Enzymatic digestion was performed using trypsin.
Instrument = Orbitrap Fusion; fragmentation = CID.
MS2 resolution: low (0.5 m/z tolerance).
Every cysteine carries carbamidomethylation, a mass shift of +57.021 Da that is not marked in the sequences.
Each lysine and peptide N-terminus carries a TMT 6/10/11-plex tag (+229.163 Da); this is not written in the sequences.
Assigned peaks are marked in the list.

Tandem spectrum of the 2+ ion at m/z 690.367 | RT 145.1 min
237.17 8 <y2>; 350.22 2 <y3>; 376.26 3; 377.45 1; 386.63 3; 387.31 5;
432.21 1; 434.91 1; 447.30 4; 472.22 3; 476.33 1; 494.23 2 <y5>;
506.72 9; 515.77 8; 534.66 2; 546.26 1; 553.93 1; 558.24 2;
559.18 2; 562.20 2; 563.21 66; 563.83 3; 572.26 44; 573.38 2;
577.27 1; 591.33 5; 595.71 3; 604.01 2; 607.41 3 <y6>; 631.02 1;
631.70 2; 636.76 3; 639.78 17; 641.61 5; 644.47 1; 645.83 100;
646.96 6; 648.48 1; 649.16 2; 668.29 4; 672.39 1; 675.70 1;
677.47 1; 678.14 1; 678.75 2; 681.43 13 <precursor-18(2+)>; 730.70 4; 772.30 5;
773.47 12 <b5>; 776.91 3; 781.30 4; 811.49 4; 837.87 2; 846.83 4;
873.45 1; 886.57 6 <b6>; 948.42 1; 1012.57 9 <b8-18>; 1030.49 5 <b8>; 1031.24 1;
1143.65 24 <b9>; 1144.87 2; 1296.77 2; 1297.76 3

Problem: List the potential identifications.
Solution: TTPDELGSLFA
Reliability: confident, 99%

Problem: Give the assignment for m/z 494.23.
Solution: The ion at m/z 494.23 is y5, corresponding to the last 5 residues (GSLFA), charge 1+.

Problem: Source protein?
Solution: Polyadenylate-binding protein 8 (PAPYR_6708, A0ABQ8UKF4), residues 447 to 457 (other genes whose proteins hold it: 1).

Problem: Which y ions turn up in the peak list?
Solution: y2, y3, y5 and y6.